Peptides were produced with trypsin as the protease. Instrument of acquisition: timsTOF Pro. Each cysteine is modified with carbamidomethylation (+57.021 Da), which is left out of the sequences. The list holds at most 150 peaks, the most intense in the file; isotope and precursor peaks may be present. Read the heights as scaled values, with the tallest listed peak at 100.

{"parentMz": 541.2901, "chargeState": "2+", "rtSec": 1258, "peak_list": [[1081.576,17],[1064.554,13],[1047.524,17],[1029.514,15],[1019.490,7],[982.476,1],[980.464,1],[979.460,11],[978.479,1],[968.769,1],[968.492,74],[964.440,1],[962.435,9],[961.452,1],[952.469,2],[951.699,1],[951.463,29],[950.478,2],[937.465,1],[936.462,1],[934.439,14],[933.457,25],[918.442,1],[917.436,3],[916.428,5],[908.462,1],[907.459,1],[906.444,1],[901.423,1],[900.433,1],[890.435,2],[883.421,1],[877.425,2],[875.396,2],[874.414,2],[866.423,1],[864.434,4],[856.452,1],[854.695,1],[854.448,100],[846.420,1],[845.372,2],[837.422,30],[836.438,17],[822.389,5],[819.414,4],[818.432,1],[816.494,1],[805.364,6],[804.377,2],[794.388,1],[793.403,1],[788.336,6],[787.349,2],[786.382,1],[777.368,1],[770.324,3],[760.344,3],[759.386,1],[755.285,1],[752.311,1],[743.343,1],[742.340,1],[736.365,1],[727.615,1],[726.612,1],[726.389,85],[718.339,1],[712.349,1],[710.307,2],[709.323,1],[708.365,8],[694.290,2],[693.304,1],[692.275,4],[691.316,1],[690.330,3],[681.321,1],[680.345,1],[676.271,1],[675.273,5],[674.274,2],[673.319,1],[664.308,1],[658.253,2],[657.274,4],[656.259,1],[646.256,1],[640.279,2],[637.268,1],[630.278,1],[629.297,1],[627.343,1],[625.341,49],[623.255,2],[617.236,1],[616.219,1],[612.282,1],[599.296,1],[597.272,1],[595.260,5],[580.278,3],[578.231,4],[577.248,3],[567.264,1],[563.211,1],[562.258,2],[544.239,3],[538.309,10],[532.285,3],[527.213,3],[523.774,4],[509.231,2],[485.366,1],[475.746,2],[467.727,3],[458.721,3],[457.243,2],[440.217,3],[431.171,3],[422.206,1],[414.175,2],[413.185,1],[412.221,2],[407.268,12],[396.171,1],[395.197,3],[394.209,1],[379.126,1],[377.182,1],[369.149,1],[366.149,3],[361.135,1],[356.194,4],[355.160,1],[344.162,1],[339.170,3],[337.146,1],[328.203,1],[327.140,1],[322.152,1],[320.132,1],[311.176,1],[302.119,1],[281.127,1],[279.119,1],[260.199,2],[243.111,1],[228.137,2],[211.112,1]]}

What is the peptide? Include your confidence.
LNQTSMFIK
Conf.: 99%

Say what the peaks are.
- 211.112: b2-NH3
- 228.137: b2
- 243.111: internal-NQ
- 260.199: y2
- 279.119: internal-MF
- 302.119: internal-TSM-H2O
- 320.132: internal-TSM
- 328.203: a3
- 339.170: b3-NH3
- 356.194: b3
- 366.149: internal-SMF
- 407.268: y3
- 440.217: b4-NH3
- 457.243: b4
- 475.746: y8-H2O^2
- 532.285: prec-H2O^2
- 538.309: y4
- 625.341: y5
- 726.389: y6
- 794.388: a7
- 804.377: b7-H2O
- 805.364: b7-NH3
- 822.389: b7
- 836.438: y7-H2O
- 837.422: y7-NH3
- 854.448: y7
- 950.478: y8-H2O
- 951.463: y8-NH3
- 952.469: y8-NH3 iso1
- 968.492: y8
- 1081.576: prec

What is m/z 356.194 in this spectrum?
The peak at m/z 356.194 belongs to b3, i.e. the first 3 residues (LNQ), charge 1+.

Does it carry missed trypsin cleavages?
No missed sites.